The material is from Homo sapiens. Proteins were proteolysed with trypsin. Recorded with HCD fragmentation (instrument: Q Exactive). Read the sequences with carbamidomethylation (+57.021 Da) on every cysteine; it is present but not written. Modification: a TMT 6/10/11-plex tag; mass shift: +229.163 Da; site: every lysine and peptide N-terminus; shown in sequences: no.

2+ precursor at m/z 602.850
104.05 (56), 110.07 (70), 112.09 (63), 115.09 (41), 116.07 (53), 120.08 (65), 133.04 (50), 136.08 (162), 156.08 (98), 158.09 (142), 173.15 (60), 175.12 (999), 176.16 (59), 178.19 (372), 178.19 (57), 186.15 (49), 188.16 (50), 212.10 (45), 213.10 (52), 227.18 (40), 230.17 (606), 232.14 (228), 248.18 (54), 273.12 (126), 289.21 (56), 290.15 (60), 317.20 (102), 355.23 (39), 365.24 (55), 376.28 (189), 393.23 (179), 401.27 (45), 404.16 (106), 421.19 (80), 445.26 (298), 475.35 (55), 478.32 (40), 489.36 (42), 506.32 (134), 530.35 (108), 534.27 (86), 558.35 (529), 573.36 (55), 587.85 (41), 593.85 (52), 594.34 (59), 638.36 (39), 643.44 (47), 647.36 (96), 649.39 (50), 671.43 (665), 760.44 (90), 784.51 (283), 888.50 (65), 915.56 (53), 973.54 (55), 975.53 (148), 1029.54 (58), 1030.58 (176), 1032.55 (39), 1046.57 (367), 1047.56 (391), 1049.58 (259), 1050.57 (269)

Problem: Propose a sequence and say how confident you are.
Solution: SQLLIMDR
Est. probability: 0.99

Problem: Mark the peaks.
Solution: 175.12 is y1+ | 671.43 is b4+ | 230.17 is intact tag | 558.35 is b3+ | 445.26 is b2+ | 784.51 is b5+ | 1030.58 is b7+ | 158.09 is y1-NH3+ | 273.12 is y2-NH3+ | 530.35 is a3+ | 404.16 is y3-NH3+ | 317.20 is b1+ | 647.36 is y5+ | 760.44 is y6+ | 534.27 is y4+ | 421.19 is y3+ | 888.50 is y7+ | 112.09 is immonium R-NH3 | 290.15 is y2+ | 594.34 is prec-NH3++ | 104.05 is immonium M | 289.21 is a1+ | 915.56 is b6+ | 593.85 is prec-H2O++ | 643.44 is a4+ | 227.18 is LL internal | 355.23 is QLL internal